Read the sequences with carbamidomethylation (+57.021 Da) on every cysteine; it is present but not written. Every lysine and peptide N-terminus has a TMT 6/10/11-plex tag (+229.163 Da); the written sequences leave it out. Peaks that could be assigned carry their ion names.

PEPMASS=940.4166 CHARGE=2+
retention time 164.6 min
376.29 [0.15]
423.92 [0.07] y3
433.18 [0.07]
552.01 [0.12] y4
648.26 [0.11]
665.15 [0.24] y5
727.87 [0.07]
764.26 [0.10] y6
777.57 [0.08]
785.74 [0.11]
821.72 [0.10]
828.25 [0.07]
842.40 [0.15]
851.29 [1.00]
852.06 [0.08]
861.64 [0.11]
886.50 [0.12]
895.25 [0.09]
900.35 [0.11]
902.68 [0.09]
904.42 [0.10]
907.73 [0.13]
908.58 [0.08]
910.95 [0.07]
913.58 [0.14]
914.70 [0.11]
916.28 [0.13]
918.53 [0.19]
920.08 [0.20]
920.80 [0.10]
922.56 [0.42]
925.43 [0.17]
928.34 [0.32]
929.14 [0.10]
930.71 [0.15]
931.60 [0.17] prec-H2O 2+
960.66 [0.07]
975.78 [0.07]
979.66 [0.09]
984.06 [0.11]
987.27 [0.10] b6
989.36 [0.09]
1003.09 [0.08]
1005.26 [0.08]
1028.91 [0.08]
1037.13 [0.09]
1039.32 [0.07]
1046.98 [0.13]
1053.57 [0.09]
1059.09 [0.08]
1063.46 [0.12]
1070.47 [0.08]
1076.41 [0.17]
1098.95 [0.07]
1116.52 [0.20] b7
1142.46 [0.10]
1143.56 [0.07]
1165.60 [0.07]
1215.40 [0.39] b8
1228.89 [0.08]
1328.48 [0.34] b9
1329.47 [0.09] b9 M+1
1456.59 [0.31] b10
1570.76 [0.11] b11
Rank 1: EGYCFTEVLQNMC
Estimated confidence: 0.99
Modifications: only the fixed ones
Calculated mass: 1878.8153 Da
Intensity explained: 25%
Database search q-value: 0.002
Protein match: Fibrillin-1 (FBN1, P35555)
Position in protein: 2336-2348
Species: Homo sapiens
Precursor neutral mass: 1878.819 Da
Order not fixed by the main ion series: E1-T6, M12-C13

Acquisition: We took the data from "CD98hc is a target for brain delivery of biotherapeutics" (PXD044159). Organism(s): Homo sapiens. Cleaved with trypsin. Fragmentation was carried out by CID, with Orbitrap Fusion as the instrument. Fragment m/z values are accurate only to about 0.5.